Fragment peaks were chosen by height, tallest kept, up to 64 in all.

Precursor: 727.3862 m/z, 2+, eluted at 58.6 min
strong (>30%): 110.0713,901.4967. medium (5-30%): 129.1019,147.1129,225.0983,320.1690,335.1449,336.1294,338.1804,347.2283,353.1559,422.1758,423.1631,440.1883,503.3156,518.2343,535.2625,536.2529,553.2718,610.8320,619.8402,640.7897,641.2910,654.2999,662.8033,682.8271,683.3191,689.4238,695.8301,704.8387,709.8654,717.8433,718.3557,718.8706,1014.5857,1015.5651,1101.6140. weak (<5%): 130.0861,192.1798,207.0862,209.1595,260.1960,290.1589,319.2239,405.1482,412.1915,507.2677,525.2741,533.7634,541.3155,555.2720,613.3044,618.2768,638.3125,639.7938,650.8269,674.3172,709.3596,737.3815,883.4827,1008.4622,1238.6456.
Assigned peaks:
147.1129 y1
260.1960 y2
347.2283 y3
503.3156 y5
689.4238 y7
901.4967 y9
1014.5857 y10
1101.6140 y11
619.8402 y12^2
353.1559 b3
440.1883 b4
553.2718 b5
129.1019 y1-H2O
130.0861 y1-NH3
883.4827 y9-H2O
610.8320 y12-H2O^2
335.1449 b3-H2O
336.1294 b3-NH3
422.1758 b4-H2O
423.1631 b4-NH3
535.2625 b5-H2O
412.1915 a4
525.2741 a5
718.8706 precursor-NH3^2
207.0862 internal HS-H2O
225.0983 internal HS
320.1690 internal HSI-H2O
338.1804 internal HSI
110.0713 imm(H)
Candidate: TNHSIPDSVGVSLK (confidence 99%)
Mods: none
Elemental formula: C62H104N18O22
Monoisotopic mass: 1452.7573 Da
Error: +0.4 ppm
Intensity explained: 70%
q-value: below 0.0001
Protein match: Ribonuclease J (rnj, A0ABN3ZBL5)
Species: Bacillus atrophaeus
Measured neutral mass: 1452.758 Da
Order not fixed by the main ion series: T1-N2, P6-D7, S8-V9, G10-V11

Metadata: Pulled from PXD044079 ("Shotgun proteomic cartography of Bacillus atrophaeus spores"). The sample analysed here came from Bacillus atrophaeus ATCC 9372. Conditions of this sample: strain: ATCC 9372; material: spores; extract: SDS-PAGE single band, trypsin digest. The enzyme used for digestion was trypsin. The spectra were recorded on Q Exactive HF.